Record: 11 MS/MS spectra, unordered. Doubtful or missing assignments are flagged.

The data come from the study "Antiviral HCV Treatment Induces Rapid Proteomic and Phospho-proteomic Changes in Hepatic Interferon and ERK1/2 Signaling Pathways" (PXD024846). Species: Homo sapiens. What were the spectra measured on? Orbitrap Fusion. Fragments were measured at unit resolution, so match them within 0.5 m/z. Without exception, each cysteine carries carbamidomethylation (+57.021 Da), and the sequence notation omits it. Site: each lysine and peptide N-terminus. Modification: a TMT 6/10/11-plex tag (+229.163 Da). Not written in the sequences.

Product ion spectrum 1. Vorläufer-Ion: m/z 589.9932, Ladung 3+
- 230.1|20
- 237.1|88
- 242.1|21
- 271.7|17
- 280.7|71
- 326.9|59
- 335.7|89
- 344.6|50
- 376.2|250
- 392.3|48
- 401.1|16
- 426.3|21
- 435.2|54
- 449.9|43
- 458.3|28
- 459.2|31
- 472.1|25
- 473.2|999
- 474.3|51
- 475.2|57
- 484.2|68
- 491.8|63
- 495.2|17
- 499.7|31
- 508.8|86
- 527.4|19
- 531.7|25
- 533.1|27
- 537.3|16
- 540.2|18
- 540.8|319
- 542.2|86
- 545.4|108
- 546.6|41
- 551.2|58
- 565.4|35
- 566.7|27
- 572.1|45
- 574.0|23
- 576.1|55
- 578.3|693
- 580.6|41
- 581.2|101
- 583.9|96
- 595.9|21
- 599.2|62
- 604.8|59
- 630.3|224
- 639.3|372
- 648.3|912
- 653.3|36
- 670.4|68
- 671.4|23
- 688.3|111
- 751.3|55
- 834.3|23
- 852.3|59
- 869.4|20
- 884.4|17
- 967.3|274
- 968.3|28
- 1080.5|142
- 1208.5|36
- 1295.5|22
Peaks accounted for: {"y1 +K": 376.2, "y2 +P": 473.2, "y2^2+": 237.1, "y3^2+ +S": 280.7, "y4 +Q": 688.3, "y4^2+": 344.6, "b4": 751.3, "b5 +T": 852.3, "b6 +D": 967.3, "b6^2+": 484.2, "b7 +L": 1080.5, "b7^2+": 540.8, "b8 +Q": 1208.5, "b8^2+": 604.8, "b9 +S": 1295.5, "b9^2+": 648.3, "y3-18": 542.2, "y4-18": 670.4, "y5-18^2+": 392.3, "b3-98": 540.2, "b4-98": 653.3, "b5-18": 834.3, "b6-98": 869.4, "b6-98^2+": 435.2, "b6-18^2+": 475.2, "b7-98^2+": 491.8, "b7-18^2+": 531.7, "b8-18^2+": 595.9, "b9-98^2+": 599.2, "b9-18^2+": 639.3, "precursor-18^3+": 583.9, "y2 13C": 474.3, "y4-18 13C": 671.4, "b6 13C": 968.3}
Peptide candidates:
  NLT(ph)LTDLQSPK [0.98]
Chemical formula: C69[13C]8H133N16[15N]2O26P
Explained intensity: 70%
Bonds covered: 7 of 10

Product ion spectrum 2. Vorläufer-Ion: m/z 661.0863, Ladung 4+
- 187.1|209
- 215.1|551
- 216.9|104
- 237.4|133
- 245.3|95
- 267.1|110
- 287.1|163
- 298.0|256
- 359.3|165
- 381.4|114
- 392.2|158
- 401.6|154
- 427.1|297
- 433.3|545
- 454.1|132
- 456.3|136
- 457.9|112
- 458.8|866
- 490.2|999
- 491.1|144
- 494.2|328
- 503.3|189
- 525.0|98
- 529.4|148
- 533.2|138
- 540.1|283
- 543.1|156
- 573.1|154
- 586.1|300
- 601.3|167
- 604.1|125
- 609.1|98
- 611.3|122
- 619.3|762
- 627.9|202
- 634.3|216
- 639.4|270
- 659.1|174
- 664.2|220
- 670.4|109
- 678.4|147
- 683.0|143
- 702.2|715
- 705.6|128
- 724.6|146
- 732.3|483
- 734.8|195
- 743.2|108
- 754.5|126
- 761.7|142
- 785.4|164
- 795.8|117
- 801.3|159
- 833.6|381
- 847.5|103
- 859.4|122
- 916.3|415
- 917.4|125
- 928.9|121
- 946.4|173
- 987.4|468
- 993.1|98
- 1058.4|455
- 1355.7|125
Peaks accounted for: {"y2 +GK": 433.3, "y3 +G": 490.2, "y4 +E": 619.3, "y5 +L": 732.3, "y6 +T": 833.6, "y7 +I": 946.4, "b3 +EVD": 573.1, "b4 +E": 702.2, "b5 +V": 801.3, "b6 +D": 916.3, "b6^2+": 458.8, "b7 +A": 987.4, "b7^2+": 494.2, "b8 +A": 1058.4, "y4-18": 601.3, "b11-98^2+": 678.4, "b12-98^2+": 734.8, "y3 13C": 491.1, "b6 13C": 917.4}
Peptide candidates:
  EVDEVDAALS(ph)DLEITLEGGK [0.99]
Chemical formula: C105[13C]8H188N23[15N]2O44P
Explained intensity: 51%
Bonds covered: 12 of 19

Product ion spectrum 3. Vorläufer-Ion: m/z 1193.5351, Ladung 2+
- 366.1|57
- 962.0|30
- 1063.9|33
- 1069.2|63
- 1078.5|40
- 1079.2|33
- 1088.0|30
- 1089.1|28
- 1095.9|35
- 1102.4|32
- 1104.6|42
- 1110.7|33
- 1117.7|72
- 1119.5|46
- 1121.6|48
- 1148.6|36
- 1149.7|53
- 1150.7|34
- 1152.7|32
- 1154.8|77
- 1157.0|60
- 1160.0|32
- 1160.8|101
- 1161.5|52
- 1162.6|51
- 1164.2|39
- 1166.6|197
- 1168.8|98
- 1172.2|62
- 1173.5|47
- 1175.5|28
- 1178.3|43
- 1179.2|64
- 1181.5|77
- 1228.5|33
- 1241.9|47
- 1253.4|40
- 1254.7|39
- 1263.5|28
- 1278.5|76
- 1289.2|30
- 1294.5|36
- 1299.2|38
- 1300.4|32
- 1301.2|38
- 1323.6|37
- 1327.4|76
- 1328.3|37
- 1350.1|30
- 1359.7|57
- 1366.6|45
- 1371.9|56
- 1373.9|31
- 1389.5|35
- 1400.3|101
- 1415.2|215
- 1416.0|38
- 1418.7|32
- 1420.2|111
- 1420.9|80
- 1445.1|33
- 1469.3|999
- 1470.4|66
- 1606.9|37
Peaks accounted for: no ion series assigned
Peptide candidates: no confident match

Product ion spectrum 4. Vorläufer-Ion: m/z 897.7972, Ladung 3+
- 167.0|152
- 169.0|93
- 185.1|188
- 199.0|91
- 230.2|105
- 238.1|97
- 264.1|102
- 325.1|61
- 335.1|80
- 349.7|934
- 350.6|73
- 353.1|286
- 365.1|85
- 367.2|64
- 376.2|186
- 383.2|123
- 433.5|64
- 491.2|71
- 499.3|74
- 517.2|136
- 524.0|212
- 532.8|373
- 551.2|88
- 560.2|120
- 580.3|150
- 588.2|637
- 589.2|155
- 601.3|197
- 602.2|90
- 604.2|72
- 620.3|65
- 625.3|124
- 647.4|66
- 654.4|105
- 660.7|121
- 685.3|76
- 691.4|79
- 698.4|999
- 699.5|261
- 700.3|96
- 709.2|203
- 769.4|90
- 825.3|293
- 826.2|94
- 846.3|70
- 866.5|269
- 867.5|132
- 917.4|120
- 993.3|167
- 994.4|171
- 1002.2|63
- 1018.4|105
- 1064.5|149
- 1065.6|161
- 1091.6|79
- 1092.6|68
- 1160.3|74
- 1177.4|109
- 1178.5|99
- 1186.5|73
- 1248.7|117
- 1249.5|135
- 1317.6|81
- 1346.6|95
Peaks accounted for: {"y1 +K": 376.2, "y3 +PQ": 601.3, "y4 +P": 698.4, "y4^2+": 349.7, "y5 +A": 769.4, "y6 +P": 866.5, "y8 +PT": 1064.5, "y8^2+": 532.8, "y10 +PS": 1248.7, "y11^2+ +A": 660.7, "y12^2+ +P": 709.2, "b3 +ESA": 517.2, "b4 +A": 588.2, "b5 +P": 685.3, "b9": 1091.6, "b3-18": 499.3, "b7-98": 825.3, "a4": 560.2, "y3 13C": 602.2, "y4 13C": 699.5, "b7-98 13C": 826.2, "y6 13C": 867.5, "b9 13C": 1092.6}
Peptide candidates:
  ESAAPAS(ph)PAPSPAPSPTPAPPQK [0.75]
  ESAAPASPAPS(ph)PAPSPTPAPPQK [0.20]
Too few site-determining ions to place the modification firmly.

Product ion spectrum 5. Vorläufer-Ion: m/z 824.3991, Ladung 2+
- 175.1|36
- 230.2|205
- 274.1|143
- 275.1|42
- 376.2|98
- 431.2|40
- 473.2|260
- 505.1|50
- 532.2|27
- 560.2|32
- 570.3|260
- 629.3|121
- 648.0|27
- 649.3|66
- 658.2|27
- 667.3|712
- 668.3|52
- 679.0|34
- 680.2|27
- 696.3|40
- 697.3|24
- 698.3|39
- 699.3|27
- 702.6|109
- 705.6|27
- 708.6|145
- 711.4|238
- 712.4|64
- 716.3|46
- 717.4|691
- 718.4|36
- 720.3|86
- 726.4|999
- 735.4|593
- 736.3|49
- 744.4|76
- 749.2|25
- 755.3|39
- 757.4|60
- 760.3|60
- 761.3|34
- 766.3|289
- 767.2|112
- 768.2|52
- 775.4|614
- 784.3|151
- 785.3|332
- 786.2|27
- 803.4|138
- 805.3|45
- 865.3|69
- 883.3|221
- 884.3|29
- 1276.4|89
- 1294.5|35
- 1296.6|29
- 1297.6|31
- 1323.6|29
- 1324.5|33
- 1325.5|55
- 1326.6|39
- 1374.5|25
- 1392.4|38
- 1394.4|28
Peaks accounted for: {"y1 +K": 376.2, "y3 +PP": 570.3, "y4 +P": 667.3, "b3 +SRS": 560.2, "y4-18": 649.3, "b4-18": 629.3, "b5-98": 716.3, "b6-98": 883.3, "a3": 532.2, "y2 or b2": 473.2, "precursor-98^2+": 775.4, "y4 13C": 668.3, "b6-98 13C": 884.3}
Peptide candidates:
  SRSSS(ph)S(ph)PPPK [0.55]
  SRSS(ph)SS(ph)PPPK [0.20]
  S(ph)RSSSS(ph)PPPK [0.15]
Too few site-determining ions to place the modification firmly.

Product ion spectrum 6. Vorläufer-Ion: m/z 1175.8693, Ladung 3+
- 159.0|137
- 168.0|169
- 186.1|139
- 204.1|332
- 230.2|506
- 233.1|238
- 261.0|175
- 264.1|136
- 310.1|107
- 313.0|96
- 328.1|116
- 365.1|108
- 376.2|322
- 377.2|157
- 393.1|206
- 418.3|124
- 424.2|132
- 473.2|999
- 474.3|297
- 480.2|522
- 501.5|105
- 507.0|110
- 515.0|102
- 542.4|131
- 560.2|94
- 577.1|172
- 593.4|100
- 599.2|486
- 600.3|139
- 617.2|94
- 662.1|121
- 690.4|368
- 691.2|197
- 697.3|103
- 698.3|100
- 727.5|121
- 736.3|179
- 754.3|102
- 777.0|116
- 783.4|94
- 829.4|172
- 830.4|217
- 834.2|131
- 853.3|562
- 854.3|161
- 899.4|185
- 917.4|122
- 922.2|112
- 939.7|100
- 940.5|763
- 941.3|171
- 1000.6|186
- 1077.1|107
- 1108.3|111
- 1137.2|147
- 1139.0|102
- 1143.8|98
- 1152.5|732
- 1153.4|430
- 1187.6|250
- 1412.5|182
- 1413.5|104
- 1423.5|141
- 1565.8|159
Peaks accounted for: {"y1 +K": 376.2, "y2 +P": 473.2, "y4 +GS(ph)": 697.3, "y5 +H": 834.2, "y16^2+": 1139.0, "y17^2+ +P": 1187.6, "b1 +Y": 393.1, "b2 +S": 480.2, "b3 +P": 577.1, "b4 +I": 690.4, "b5 +Y": 853.3, "b8 +SPD": 1152.5, "b10 +PY": 1412.5, "y4-98": 599.2, "y5-98": 736.3, "y6-98": 899.4, "y11-98^2+": 783.4, "a1": 365.1, "y13^2+ or b6": 940.5, "immonium W": 159.0, "y2 13C": 474.3, "y4-98 13C": 600.3, "b4 13C": 691.2, "b5 13C": 854.3, "b8 13C": 1153.4, "b10 13C": 1413.5}
Peptide candidates:
  YSPIYSPDPYYASESEYWTYHGS(ph)PK [0.98]
Chemical formula: C157[13C]8H224N31[15N]2O51P
Explained intensity: 59%
Bonds covered: 12 of 24

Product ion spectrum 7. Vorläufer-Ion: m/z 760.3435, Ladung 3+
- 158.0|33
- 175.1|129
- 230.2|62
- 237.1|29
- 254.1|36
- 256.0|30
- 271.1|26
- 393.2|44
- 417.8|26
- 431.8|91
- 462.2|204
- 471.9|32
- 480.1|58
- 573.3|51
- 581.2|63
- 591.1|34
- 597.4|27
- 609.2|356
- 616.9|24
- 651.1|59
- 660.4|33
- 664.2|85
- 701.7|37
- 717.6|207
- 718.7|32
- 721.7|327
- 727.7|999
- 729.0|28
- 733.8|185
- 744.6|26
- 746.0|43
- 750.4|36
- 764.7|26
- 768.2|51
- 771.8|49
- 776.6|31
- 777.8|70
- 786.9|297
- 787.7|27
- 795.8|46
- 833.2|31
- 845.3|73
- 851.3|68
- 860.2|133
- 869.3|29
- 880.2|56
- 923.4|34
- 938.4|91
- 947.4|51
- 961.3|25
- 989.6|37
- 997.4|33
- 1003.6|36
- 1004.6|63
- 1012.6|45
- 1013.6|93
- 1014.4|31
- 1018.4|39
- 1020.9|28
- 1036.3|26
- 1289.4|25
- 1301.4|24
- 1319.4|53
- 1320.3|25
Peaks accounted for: {"y1 +R": 175.1, "y4 +SSL": 462.2, "y6 +SD": 664.2, "y8 +TD": 880.2, "b1 +Y": 393.2, "b3 +SE": 609.2, "b7^2+": 573.3, "b8^2+ +S": 616.9, "y1-17": 158.0, "y2-17": 271.1, "y10-98": 1036.3, "y12-98": 1319.4, "y14-98^2+": 786.9, "y15-98^2+": 851.3, "b10-98^2+": 701.7, "b13-98^2+": 860.2, "b15-98^2+": 947.4, "a3": 581.2, "b5^2+ or y8-18^2+": 431.8, "precursor-98^3+": 727.7}
Peptide candidates:
  YSEPRPWSS(ph)TDSDSSLR [0.85]
  YSEPRPWS(ph)STDSDSSLR [0.05]
Too few site-determining ions to place the modification firmly.
Chemical formula: C91[13C]4H145N25[15N]O37P
Explained intensity: 54%
Bonds covered: 8 of 16

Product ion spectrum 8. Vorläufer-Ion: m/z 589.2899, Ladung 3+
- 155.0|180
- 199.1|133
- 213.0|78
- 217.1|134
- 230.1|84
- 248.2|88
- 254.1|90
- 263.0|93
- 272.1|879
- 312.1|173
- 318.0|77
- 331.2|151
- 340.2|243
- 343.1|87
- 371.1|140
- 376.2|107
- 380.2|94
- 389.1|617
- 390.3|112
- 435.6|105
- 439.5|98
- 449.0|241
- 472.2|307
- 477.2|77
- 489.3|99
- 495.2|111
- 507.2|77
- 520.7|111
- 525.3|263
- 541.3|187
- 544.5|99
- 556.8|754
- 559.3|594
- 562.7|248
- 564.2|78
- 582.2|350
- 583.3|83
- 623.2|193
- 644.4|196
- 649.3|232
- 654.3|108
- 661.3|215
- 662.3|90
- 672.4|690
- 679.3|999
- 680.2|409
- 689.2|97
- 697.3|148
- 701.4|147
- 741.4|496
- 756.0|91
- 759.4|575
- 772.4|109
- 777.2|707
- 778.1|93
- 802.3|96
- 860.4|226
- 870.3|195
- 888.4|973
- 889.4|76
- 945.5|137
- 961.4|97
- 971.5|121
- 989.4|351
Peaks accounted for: {"y2 +PR": 272.1, "y5 +PSS(ph)": 623.2, "y5^2+": 312.1, "y6 +G": 680.2, "y7 +P": 777.2, "y7^2+": 389.1, "y8^2+ +T": 439.5, "b1 +L": 343.1, "b2 +E": 472.2, "b3 +S": 559.3, "b4 +L": 672.4, "b5 +S": 759.4, "b6 +E": 888.4, "b7 +T": 989.4, "y2-18": 254.1, "y5-98": 525.3, "y6-98": 582.2, "y7-98": 679.3, "y7-98^2+": 340.2, "b3-18": 541.3, "b4-18": 654.3, "b5-18": 741.4, "b7-18": 971.5, "y7-18^2+ or b5^2+": 380.2, "b7^2+ or y9-18^2+": 495.2, "precursor-98^3+": 556.8, "y6-98 13C": 583.3, "y7 13C": 778.1, "b6 13C": 889.4}
Peptide candidates:
  LESLSETPGPSS(ph)PR [0.95]
  LESLSETPGPS(ph)SPR [0.05]
Too few site-determining ions to place the modification firmly.
Chemical formula: C69[13C]4H122N18[15N]O29P
Explained intensity: 70%
Bonds covered: 10 of 13

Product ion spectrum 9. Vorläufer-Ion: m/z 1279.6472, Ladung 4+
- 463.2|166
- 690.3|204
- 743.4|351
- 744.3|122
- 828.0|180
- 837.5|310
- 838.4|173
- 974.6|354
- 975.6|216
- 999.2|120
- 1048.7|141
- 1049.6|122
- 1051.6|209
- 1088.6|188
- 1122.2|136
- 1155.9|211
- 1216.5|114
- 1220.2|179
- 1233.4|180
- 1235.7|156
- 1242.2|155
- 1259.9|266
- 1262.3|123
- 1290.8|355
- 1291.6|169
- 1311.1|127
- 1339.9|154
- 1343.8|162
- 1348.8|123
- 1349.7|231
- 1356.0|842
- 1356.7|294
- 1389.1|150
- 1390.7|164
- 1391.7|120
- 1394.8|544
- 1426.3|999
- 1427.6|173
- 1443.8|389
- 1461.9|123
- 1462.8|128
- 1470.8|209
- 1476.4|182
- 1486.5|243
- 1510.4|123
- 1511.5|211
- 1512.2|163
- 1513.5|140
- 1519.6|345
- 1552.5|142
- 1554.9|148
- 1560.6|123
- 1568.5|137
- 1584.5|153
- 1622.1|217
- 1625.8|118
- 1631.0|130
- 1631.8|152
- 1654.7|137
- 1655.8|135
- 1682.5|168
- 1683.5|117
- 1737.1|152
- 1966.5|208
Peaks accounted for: no ion series assigned
Peptide candidates: no reliable match

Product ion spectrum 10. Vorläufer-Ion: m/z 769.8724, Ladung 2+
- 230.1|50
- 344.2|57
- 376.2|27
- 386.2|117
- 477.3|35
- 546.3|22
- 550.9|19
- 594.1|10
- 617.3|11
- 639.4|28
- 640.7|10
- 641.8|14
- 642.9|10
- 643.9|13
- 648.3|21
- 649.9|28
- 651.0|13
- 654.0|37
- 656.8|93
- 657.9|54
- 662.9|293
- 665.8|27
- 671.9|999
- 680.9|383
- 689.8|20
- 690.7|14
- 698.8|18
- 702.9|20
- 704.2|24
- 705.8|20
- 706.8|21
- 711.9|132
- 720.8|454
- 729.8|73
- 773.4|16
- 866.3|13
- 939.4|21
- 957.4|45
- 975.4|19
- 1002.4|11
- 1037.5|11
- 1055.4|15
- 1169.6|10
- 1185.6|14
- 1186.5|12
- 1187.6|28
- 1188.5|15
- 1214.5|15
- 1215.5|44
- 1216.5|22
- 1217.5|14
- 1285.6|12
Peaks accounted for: {"y1 +K": 376.2, "y2 +T": 477.3, "b1 +R": 386.2, "y3-18": 546.3, "y5-98": 704.2, "y8-98": 1055.4, "b4-98": 639.4, "b6-18": 957.4, "precursor-98^2+": 720.8}
Peptide candidates:
  RPSS(ph)S(ph)ASTK [0.25]
  RPS(ph)SS(ph)ASTK [0.25]
  RPS(ph)SSAS(ph)TK [0.15]
  RPSS(ph)SAS(ph)TK [0.15]
Too few site-determining ions to place the modification firmly.

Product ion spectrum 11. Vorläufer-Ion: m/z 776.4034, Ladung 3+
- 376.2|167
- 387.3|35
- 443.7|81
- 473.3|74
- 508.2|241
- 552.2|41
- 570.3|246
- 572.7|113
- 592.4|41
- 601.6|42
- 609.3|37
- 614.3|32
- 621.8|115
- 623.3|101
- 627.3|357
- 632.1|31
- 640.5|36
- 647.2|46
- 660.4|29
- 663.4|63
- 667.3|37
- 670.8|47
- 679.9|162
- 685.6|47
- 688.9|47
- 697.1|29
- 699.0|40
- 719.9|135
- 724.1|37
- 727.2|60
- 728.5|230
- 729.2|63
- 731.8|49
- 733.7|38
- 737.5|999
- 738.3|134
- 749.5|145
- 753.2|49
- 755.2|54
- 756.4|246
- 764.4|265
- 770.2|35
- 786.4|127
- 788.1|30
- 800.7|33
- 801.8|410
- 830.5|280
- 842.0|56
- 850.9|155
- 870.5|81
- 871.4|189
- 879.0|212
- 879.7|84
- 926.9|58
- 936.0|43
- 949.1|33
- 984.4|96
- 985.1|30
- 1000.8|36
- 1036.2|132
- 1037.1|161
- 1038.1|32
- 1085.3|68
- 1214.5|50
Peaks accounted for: {"y1 +K": 376.2, "y2 +P": 473.3, "y3 +P": 570.3, "y4 +G": 627.3, "y5 +E": 756.4, "y6 +D": 871.4, "y9 +ETL": 1214.5, "b6^2+": 621.8, "b9^2+ +TLD": 786.4, "b10^2+ +E": 850.9, "b11^2+ +G": 879.7, "y4-18": 609.3, "y13-98^2+": 936.0, "b4-98^2+": 443.7, "b5-98^2+": 508.2, "b6-98^2+": 572.7, "b8-98^2+": 679.9, "b8-18^2+": 719.9, "b9-98^2+": 737.5, "b10-98^2+": 801.8, "b11-98^2+": 830.5, "b11-18^2+": 870.5, "b12-98^2+": 879.0, "b7-98^2+ or y12^3+": 623.3, "y7 or b4": 984.4}
Peptide candidates:
  ETKS(ph)EETLDEGPPK [0.80]
  ET(ph)KSEETLDEGPPK [0.15]
Too few site-determining ions to place the modification firmly.